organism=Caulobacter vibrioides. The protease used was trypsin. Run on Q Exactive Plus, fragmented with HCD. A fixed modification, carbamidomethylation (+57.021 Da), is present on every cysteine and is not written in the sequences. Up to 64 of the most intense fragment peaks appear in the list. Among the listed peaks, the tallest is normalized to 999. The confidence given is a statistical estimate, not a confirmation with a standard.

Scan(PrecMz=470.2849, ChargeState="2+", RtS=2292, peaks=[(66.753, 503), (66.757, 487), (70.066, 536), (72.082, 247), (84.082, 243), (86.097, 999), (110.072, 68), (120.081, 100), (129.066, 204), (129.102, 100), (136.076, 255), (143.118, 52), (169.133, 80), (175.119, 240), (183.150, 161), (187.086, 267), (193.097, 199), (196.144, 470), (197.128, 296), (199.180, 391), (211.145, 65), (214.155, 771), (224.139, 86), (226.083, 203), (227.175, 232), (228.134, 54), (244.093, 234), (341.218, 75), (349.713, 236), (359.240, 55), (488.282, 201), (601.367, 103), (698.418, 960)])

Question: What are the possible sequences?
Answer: QIPLEALR (near certain, 99%)

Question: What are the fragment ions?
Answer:
70.07	Imm-P
86.10	Imm-L/I
175.12	y1
183.15	internal IP-28
211.15	internal IP
214.16	a2
224.14	b2-18
349.71	y6^2
359.24	y3
488.28	y4
601.37	y5
698.42	y6

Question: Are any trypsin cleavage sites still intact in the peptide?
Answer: There are none.

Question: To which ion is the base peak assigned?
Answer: You are looking at Imm-L/I at m/z 86.097, which corresponds to the immonium ion of leucine or isoleucine.

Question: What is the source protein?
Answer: DUF2093 domain-containing protein (CCNA_02330, A0A0H3CA61), residues 41 to 48.

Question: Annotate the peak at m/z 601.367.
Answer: m/z 601.367 is assigned as y5, that is, the last 5 residues (LEALR), charge 1+.